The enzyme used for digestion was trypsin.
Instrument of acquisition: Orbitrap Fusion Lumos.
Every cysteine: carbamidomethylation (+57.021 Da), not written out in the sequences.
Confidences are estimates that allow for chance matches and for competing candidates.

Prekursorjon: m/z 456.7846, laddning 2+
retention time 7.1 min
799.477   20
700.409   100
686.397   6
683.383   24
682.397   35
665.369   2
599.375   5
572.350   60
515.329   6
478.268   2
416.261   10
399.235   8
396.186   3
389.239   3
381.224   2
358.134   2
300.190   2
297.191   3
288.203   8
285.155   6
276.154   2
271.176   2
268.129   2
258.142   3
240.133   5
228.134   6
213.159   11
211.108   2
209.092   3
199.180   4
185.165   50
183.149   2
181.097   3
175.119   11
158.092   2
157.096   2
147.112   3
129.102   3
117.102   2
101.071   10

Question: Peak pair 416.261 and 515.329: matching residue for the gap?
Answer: The residue mass of valine (V) is 99.068, which matches the gap of 99.068.

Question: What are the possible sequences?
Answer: IVQGVQLR [very strong]

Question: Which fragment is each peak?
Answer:
101.071: immonium Q
129.102: internal-GV-CO
157.096: internal-GV
158.092: y1-NH3
175.119: y1
185.165: a2
213.159: b2
228.134: internal-VQ
271.176: y2-NH3
285.155: internal-VQG
288.203: y2
399.235: y3-NH3
416.261: y3
515.329: y4
572.350: y5
683.383: y6-NH3
700.409: y6
799.477: y7

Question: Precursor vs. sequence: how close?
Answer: The calculated m/z is 456.7849, so the error is -0.7 ppm.